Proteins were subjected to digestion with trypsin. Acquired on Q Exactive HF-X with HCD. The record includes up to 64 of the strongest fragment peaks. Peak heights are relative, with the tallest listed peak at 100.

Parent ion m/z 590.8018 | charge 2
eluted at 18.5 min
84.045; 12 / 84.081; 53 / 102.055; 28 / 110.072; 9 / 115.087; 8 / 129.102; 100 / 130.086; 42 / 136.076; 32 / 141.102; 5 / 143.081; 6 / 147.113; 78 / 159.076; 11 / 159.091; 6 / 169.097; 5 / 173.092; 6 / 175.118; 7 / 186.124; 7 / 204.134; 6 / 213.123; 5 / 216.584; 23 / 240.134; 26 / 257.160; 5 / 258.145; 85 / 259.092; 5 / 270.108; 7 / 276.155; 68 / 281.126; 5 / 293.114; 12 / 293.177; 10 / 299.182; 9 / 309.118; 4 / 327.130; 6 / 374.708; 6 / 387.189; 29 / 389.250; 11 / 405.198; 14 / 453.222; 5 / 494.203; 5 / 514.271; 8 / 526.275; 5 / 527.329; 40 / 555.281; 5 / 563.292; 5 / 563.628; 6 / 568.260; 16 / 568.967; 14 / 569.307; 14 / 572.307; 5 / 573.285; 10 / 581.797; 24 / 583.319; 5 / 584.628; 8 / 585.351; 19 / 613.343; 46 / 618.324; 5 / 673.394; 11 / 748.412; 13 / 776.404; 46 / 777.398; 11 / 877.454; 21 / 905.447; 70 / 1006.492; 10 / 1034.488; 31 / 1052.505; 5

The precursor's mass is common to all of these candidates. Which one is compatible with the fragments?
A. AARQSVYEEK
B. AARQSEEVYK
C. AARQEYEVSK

Result: A, AARQSVYEEK. Series b and y, matched ions: 13 for A, 6 for B and 5 for C.

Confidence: 0.99
Assignments: 84.045 [Imm-E-H2O] | 84.081 [Imm-K-NH3] | 102.055 [Imm-E] | 115.087 [a2] | 129.102 [y1-H2O] | 130.086 [y1-NH3] | 136.076 [Imm-Y] | 143.081 [b2] | 147.113 [y1] | 258.145 [y2-H2O] | 259.092 [EE internal] | 276.155 [y2] | 293.114 [YE internal] | 299.182 [b3] | 387.189 [y3-H2O] | 405.198 [y3] | 453.222 [b8^2+] | 514.271 [b5] | 555.281 [y9^2+] | 568.260 [y4] | 581.797 [precursor-H2O^2+] | 613.343 [b6] | 748.412 [a7] | 776.404 [b7] | 877.454 [a8] | 905.447 [b8] | 1006.492 [a9] | 1034.488 [b9]